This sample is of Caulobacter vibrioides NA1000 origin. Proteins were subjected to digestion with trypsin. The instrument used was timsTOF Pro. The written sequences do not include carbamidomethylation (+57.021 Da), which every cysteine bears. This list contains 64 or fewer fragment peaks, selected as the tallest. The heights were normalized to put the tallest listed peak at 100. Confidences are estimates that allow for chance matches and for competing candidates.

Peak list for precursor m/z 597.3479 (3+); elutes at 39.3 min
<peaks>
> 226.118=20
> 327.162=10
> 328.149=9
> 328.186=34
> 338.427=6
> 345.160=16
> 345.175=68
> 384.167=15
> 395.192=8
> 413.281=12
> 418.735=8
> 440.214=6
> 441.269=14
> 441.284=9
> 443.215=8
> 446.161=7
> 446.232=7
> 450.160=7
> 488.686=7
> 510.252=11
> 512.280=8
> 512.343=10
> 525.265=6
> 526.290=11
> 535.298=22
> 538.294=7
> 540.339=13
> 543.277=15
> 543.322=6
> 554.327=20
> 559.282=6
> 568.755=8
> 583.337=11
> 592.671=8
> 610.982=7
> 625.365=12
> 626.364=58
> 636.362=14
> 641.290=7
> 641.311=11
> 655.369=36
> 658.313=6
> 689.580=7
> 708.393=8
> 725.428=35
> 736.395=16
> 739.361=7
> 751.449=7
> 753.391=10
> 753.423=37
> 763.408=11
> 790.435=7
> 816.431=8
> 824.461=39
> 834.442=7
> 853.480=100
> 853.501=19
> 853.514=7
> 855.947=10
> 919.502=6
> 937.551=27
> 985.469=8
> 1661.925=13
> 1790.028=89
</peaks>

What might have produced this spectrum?
KGAALNAVQIAQLLHDK - 0.99

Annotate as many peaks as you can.
y4 at 512.28, y5 at 625.37, y6 at 753.42, y7 at 824.46, y8 at 937.55, y16 at 1661.93, b5 at 441.28, b7 at 626.36, b8 at 725.43, b9 at 853.48, b12^2+ at 583.34, y6-17 at 736.40, b6-17 at 538.29, b8-17 at 708.39, b9-17^2+ at 418.74, parent at 1790.03